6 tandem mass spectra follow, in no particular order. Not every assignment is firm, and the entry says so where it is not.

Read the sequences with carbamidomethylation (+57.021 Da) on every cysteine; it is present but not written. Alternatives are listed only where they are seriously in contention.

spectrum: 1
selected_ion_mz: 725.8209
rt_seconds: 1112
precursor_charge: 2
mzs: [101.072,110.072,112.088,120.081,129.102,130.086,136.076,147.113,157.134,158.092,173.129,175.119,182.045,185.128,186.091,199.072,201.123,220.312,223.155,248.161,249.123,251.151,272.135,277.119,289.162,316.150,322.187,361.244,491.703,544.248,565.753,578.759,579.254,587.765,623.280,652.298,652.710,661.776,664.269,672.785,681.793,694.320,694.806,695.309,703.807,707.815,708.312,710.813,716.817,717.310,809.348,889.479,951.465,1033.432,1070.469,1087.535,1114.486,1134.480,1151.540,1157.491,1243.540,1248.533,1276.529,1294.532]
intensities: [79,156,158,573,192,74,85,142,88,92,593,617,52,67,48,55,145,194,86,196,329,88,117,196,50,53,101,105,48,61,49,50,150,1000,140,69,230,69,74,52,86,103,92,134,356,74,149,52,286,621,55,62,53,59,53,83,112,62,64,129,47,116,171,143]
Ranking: unknown

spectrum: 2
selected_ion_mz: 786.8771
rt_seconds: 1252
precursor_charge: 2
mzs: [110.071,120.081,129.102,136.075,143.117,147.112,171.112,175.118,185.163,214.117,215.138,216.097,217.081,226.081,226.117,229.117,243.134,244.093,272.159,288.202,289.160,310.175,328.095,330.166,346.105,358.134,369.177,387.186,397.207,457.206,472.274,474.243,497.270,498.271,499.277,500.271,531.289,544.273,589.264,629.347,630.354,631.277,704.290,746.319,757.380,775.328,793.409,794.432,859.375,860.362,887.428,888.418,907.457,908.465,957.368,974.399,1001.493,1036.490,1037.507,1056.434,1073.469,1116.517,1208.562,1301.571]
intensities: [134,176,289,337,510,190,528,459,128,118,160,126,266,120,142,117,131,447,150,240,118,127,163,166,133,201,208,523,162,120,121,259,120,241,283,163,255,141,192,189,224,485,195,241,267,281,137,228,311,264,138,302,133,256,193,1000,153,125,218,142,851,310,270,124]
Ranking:
#1 GITDIVNS[+27.9949]NNNNNR (prob. 85%)
#2 something unlisted (prob. 15%)
Modifications: formylation on S8
Theoretical neutral mass: 1571.7288 Da
Precursor mass error: +6.9 ppm
Stretches of unproven order: G1-I2, S8-N12
Matched peaks: 143.12 is a2, 171.11 is b2, 175.12 is y1, 272.16 is b3, 289.16 is y2, 330.17 is int ITD, 369.18 is b4-H2O, 387.19 is b4, 472.27 is a5, 500.27 is b5, 860.36 is y7, 957.37 is y8-NH3, 974.40 is y8, 1056.43 is y9-NH3, 1073.47 is y9, 1301.57 is y11

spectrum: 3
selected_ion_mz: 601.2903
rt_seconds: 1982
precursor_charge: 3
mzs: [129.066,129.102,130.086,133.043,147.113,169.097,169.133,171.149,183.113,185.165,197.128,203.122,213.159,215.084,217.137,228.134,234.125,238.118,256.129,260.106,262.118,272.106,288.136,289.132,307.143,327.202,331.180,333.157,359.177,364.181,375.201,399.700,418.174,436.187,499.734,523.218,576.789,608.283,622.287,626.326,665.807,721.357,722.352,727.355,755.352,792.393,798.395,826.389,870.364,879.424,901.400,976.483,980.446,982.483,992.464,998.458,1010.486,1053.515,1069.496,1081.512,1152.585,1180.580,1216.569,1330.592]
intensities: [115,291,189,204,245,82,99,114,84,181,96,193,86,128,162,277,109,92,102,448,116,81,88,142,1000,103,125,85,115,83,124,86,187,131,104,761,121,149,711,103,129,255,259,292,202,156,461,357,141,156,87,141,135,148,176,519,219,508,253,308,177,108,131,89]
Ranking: none found

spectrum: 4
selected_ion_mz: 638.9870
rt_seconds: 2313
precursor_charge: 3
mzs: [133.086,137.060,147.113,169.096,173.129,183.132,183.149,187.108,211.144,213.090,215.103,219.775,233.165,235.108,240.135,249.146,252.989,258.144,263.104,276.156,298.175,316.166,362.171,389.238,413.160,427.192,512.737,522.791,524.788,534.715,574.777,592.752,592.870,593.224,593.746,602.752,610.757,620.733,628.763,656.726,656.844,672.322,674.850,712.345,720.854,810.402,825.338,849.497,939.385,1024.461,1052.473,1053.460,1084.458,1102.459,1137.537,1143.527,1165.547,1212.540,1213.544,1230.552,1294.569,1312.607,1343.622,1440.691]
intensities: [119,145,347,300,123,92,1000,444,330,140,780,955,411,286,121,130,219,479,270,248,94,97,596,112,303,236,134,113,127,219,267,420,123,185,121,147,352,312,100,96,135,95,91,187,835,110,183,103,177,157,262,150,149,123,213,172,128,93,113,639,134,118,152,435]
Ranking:
#1 VDFIPISGFEGDNLIEK with a sodium ion in place of a proton (+21.982 Da); the site is not settled (prob. 90%)
Matched peaks: 147.11 is y1, 187.11 is a2, 215.10 is b2, 258.14 is y2-H2O, 276.16 is y2, 298.18 is int PIS, 362.17 is b3, 389.24 is y3, 672.32 is y12++, 712.35 is y13-NH3++, 720.85 is y13++, 810.40 is y7, 1143.53 is y10, 1212.54 is y11-H2O, 1213.54 is y11-NH3, 1230.55 is y11, 1343.62 is y12, 1440.69 is y13

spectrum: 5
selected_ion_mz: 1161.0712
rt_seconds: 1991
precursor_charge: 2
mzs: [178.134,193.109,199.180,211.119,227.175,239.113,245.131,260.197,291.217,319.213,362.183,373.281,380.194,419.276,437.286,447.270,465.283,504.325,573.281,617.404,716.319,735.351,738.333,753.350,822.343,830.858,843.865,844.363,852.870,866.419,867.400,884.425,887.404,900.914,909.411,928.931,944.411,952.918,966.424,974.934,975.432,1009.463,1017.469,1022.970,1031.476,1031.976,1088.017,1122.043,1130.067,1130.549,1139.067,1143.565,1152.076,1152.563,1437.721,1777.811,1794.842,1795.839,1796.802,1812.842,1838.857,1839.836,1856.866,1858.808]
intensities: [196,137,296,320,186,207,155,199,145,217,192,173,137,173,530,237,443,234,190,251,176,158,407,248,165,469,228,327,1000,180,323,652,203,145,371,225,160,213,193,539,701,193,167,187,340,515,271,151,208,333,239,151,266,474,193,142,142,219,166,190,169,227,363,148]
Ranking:
#1 IITHPNFNGNTLDNDIMLIK with a potassium ion in place of a proton (+37.956 Da); the site is not settled (prob. 40%)
#2 something unlisted (prob. 60%)
Matched peaks: 199.18 is a2, 211.12 is int TH-CO, 227.18 is b2, 239.11 is int TH, 245.13 is int IM, 260.20 is y2, 373.28 is y3, 437.29 is a4, 447.27 is b4-H2O, 465.28 is b4, 504.33 is y4, 617.40 is y5, 753.35 is y6-NH3, 843.87 is b15-H2O++, 844.36 is b15-NH3++, 852.87 is b15++, 866.42 is y7-H2O, 867.40 is y7-NH3, 884.43 is y7, 909.41 is b16++, 928.93 is y16++, 966.42 is b17-NH3++, 974.93 is b17++, 975.43 is b17++ 13C, 1022.97 is b18-NH3++, 1031.48 is b18++, 1031.98 is b18++ 13C, 1088.02 is b19++, 1152.08 is prec-H2O++, 1152.56 is prec-NH3++, 1437.72 is b13, 1838.86 is y16-H2O, 1839.84 is y16-NH3, 1856.87 is y16

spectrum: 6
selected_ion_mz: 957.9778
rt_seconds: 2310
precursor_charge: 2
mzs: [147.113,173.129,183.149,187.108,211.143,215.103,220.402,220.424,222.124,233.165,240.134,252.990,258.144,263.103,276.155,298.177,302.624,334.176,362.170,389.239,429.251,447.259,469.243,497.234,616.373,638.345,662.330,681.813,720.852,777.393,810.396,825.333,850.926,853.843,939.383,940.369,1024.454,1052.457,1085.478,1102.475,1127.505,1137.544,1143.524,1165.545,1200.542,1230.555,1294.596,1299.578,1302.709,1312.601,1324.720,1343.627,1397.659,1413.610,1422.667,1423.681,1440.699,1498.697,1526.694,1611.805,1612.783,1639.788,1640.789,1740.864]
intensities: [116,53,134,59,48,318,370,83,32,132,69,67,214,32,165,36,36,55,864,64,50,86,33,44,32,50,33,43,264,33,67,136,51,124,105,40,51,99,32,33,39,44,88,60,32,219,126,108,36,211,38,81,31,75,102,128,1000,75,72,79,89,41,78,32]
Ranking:
#1 VDFIPISGFEGDNLIEK, carrying a sodium ion in place of a proton (+21.982 Da) at an undetermined site (prob. 90%)
Matched peaks: 147.11 is y1, 183.15 is int IP-CO, 187.11 is a2, 211.14 is int IP, 215.10 is b2, 258.14 is y2-H2O, 263.10 is int DF, 276.16 is y2, 298.18 is int PIS, 334.18 is a3, 362.17 is b3, 389.24 is y3, 616.37 is y5, 720.85 is y13++, 777.39 is y14++, 810.40 is y7, 850.93 is y15++, 1143.52 is y10, 1230.56 is y11, 1299.58 is b12, 1343.63 is y12, 1413.61 is b13, 1422.67 is y13-H2O, 1423.68 is y13-NH3, 1440.70 is y13, 1526.69 is b14, 1611.81 is a15, 1639.79 is b15, 1640.79 is b15 13C

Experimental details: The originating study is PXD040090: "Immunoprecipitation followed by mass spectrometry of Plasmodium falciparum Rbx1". Organism: Plasmodium falciparum 3D7. Conditions of this sample: genotype: episomal PfRbx1-myc expression; treatment: Myc-Trap immunoprecipitation; extract: anti-Myc immunoprecipitate eluate. The protease used was trypsin. Fragmentation was carried out by HCD, with Q Exactive HF as the instrument.